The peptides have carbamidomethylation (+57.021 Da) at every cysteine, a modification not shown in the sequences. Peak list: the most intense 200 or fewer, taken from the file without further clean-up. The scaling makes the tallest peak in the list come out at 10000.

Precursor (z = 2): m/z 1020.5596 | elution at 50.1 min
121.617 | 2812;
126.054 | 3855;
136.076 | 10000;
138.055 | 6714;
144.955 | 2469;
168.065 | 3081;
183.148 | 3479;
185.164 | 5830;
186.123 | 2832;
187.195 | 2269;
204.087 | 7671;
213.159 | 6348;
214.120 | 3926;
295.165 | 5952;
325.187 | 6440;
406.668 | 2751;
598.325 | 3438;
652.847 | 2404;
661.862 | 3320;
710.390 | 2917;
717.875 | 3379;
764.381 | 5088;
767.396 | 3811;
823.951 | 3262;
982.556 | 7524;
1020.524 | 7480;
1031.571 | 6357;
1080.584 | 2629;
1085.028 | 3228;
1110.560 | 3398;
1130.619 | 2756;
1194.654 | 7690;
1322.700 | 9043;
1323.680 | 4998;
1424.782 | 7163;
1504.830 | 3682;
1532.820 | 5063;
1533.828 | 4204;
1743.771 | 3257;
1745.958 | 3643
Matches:
* VLTGSGTPLRPDQPLNVYL	firm, 99%
Modifications: none; Formula: C92H150N24O28; Precursor error: -0.2 ppm; Bonds covered: 9 of 18; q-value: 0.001; Protein match: glucan endo-1,3-beta-D-glucosidase (OLEA9_A078014, A0A8S0UNL5); Organism: Olea europaea; Measured neutral mass: 2039.105 Da; Specificity: one end was not made by the enzyme; Order not fixed by the main ion series: V1-L2, T3-T7, P8-R10, P11-D12, Y18-L19
Fragment assignments:
y2 295.17
y12 1424.78
b2 213.16
b10 982.56
b12 1194.65
b13 1322.70
b13(2+) 661.86
b14(2+) 710.39
b15 1532.82
b16(2+) 823.95
b17 1745.96
b7-H2O 598.33
b13-H2O(2+) 652.85
a2 185.16
internal NV-CO 186.12
internal NV 214.12
internal PLN 325.19
Imm-Y 136.08
b15 13C 1533.83

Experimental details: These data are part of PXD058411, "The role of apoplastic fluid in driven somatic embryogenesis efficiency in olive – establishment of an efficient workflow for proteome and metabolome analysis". Sampled organism(s): Olea europaea subsp. europaea. Conditions of this sample: strain: cultivar Galega vulgar, embryogenic line; material: conditioned culture medium (secretome). Digestion was done with trypsin. Mass spectrometer used: Orbitrap Exploris 240.